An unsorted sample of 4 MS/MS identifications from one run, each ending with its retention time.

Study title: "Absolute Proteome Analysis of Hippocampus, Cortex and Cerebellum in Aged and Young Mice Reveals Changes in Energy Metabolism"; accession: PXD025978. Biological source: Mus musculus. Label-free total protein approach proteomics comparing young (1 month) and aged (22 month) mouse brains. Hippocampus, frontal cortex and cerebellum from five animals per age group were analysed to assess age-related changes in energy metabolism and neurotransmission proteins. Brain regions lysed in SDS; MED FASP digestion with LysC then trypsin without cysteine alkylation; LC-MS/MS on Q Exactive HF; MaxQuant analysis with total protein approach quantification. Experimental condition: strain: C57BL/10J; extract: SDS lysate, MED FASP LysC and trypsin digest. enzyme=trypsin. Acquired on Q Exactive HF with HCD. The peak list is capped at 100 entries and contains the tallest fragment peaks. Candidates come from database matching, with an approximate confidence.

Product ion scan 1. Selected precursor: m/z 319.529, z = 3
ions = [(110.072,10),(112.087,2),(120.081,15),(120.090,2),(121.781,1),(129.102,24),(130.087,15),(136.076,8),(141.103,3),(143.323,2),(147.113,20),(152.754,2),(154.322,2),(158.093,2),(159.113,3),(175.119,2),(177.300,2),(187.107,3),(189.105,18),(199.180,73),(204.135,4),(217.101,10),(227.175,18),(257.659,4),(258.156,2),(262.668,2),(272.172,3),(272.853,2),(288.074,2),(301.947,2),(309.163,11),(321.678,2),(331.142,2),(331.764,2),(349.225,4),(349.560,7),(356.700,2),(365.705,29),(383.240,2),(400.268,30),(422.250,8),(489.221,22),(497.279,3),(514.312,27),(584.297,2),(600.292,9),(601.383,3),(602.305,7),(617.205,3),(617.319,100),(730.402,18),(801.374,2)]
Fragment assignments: [(147.113, "y1"), (400.268, "y3"), (514.312, "y4"), (257.659, "y4^2"), (617.319, "y5"), (309.163, "y5^2"), (730.402, "y6"), (365.705, "y6^2"), (422.250, "y7^2"), (227.175, "b2"), (129.102, "y1-18"), (130.087, "y1-17"), (383.240, "y3-17"), (497.279, "y4-17"), (600.292, "y5-17"), (199.180, "a2"), (189.105, "LC-28 internal"), (217.101, "LC internal"), (331.142, "LCN internal"), (112.087, "Imm-R-17")]
First choice: LLLCNPRK (confident)
tR = 39.9 min

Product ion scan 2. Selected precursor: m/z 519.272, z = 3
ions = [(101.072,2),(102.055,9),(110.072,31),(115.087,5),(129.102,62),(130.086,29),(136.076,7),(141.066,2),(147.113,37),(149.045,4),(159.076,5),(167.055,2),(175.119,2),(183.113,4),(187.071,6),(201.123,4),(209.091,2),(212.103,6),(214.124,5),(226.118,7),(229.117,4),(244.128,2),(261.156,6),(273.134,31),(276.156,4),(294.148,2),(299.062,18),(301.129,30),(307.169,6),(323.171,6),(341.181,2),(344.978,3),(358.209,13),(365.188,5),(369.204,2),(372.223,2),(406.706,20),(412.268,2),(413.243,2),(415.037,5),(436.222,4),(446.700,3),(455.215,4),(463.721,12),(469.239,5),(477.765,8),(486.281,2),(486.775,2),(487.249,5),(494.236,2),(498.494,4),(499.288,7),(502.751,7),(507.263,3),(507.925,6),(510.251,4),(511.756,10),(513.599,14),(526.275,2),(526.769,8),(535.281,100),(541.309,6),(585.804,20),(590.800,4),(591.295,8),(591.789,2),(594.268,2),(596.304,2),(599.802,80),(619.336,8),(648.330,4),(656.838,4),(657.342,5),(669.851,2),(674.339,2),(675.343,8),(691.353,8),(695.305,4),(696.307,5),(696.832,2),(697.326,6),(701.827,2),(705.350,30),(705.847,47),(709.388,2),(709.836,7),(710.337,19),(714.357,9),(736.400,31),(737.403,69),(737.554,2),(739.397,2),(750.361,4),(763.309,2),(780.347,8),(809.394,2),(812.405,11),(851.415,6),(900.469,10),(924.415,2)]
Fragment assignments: [(147.113, "y1"), (261.156, "y2"), (358.209, "y3"), (487.249, "y4"), (244.128, "y4^2"), (229.117, "b3^2"), (307.169, "b4^2"), (413.243, "b6^2"), (477.765, "b7^2"), (535.281, "b8^2"), (599.802, "b9^2"), (648.330, "b10^2"), (705.350, "b11^2"), (129.102, "y1-18"), (130.086, "y1-17"), (341.181, "y3-17"), (469.239, "y4-18"), (463.721, "y8-17^2"), (691.353, "y11-18^2"), (596.304, "b4-17"), (709.388, "b5-17"), (526.275, "b8-18^2"), (526.769, "b8-17^2"), (590.800, "b9-18^2"), (591.295, "b9-17^2"), (696.832, "b11-17^2"), (513.599, "p-17^3"), (102.055, "Imm-E"), (705.847, "b11^2 M+1")]
First choice: RNWRIVEDEPNK (confident)
tR = 34.9 min

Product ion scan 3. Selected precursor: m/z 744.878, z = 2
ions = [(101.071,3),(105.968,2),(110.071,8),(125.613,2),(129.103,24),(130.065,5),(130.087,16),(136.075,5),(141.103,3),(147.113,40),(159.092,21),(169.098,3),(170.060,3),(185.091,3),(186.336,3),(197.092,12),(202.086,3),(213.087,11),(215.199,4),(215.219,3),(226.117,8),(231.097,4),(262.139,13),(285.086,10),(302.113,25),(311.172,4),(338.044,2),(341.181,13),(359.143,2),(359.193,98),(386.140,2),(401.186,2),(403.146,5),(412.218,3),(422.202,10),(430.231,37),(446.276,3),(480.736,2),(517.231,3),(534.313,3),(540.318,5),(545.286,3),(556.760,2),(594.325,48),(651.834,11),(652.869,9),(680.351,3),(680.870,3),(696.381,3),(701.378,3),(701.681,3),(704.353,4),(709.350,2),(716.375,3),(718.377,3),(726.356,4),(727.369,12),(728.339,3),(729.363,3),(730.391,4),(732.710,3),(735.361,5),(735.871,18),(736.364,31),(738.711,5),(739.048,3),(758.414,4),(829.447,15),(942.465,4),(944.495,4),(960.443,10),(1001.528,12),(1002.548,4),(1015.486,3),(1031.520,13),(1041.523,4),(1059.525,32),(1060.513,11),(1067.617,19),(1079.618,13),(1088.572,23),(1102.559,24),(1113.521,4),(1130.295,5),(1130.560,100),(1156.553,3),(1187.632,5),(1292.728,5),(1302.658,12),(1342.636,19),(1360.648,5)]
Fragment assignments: [(147.113, "y1"), (262.139, "y2"), (359.193, "y3"), (430.231, "y4"), (701.378, "y7"), (1001.528, "y10"), (1088.572, "y11"), (1187.632, "y12"), (594.325, "y12^2"), (1302.658, "y13"), (651.834, "y13^2"), (302.113, "b2"), (401.186, "b3"), (960.443, "b9"), (480.736, "b9^2"), (1059.525, "b10"), (1130.560, "b11"), (1342.636, "b13"), (129.103, "y1-18"), (130.087, "y1-17"), (341.181, "y3-18"), (412.218, "y4-18"), (1041.523, "b10-18"), (1113.521, "b11-17"), (1031.520, "a10"), (1102.559, "a11"), (735.871, "p-18^2"), (736.364, "p-17^2"), (141.103, "AP-28 internal"), (169.098, "AP internal"), (185.091, "PD-28 internal"), (213.087, "PD internal"), (159.092, "Imm-W")]
First choice: WDVSGSRATVAPDK (confident)
tR = 43.7 min

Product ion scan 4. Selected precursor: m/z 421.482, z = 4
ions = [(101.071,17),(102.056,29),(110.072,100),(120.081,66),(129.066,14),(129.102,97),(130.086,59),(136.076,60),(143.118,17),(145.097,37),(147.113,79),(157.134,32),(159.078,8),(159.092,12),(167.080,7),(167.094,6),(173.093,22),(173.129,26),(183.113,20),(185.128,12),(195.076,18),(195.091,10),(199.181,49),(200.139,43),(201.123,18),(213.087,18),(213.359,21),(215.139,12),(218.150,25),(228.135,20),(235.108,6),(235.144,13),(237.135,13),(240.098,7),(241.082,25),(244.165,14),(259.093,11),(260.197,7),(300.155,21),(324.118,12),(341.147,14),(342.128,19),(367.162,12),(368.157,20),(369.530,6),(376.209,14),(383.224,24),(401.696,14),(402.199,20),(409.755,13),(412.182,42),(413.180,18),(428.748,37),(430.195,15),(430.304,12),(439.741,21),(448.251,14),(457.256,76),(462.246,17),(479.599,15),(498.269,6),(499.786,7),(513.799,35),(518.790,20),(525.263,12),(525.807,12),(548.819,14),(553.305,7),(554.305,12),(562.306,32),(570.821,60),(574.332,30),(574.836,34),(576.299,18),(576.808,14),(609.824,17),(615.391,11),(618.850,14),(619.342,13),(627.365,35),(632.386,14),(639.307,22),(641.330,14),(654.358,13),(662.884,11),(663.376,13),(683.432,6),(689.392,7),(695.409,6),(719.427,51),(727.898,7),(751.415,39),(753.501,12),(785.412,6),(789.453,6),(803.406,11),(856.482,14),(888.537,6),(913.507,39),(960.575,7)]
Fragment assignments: [(147.113, "y1"), (260.197, "y2"), (632.386, "y5"), (719.427, "y6"), (856.482, "y7"), (428.748, "y7^2"), (913.507, "y8"), (457.256, "y8^2"), (513.799, "y9^2"), (570.821, "y10^2"), (627.365, "y11^2"), (662.884, "y12^2"), (430.195, "b4"), (129.102, "y1-18"), (130.086, "y1-17"), (448.251, "y8-18^2"), (562.306, "y10-17^2"), (618.850, "y11-17^2"), (654.358, "y12-17^2"), (240.098, "b2-18"), (241.082, "b2-17"), (341.147, "b3-18"), (342.128, "b3-17"), (412.182, "b4-18"), (525.263, "b5-18"), (639.307, "b6-18"), (101.071, "a1"), (402.199, "a4"), (102.056, "Imm-E"), (110.072, "Imm-H")]
First choice: QETAINIGHSCRLLK (confident)
tR = 55.6 min